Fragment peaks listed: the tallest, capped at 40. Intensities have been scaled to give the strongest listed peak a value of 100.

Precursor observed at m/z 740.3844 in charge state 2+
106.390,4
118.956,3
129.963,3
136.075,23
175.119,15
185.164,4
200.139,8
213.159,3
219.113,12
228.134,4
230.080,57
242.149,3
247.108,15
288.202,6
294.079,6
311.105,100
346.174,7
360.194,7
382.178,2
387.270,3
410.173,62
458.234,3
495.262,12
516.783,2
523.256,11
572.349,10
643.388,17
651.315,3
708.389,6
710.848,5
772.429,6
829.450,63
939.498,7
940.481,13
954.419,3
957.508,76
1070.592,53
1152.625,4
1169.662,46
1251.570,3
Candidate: YM(+15.99)VIQGEAGQVIR
Probability: 99%
Modified residues: oxidation on M2
Chemical formula: C64H106N18O20S
Calculated mass: 1478.7551 Da
Bonds covered: 10 of 12
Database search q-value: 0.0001
Order taken from the database: Y1-M2, G9-Q10
Marked peaks: [(136.075, "Imm-Y"), (175.119, "y_1"), (185.164, "VI-28 internal"), (200.139, "QV-28 internal"), (213.159, "VI internal"), (228.134, "QV internal"), (242.149, "IQ internal"), (247.108, "b_2-64"), (288.202, "y_2"), (311.105, "b_2"), (346.174, "b_3-64"), (360.194, "M(+15.99)VI internal"), (382.178, "a_3"), (387.270, "y_3"), (410.173, "b_3"), (495.262, "a_4"), (523.256, "b_4"), (572.349, "y_5"), (643.388, "y_6"), (651.315, "b_5"), (708.389, "parent-64^2"), (772.429, "y_7"), (829.450, "y_8"), (939.498, "y_9-18"), (940.481, "y_9-17"), (957.508, "y_9"), (1070.592, "y_10"), (1152.625, "y_11-17"), (1169.662, "y_11")]

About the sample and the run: The biological material was derived from Marchantia polymorpha. Conditions of this sample: run type: fraction series; material: thallus with rhizoids; pooled conditions: Tak-1, Tak-2, Mpfer-1, Mpmri-1; extract: strong cation exchange fractionation; fraction: SCX fraction 5. Proteolysis was carried out with trypsin. Mass spectrometer: Q Exactive Plus. Fragmentation method: HCD.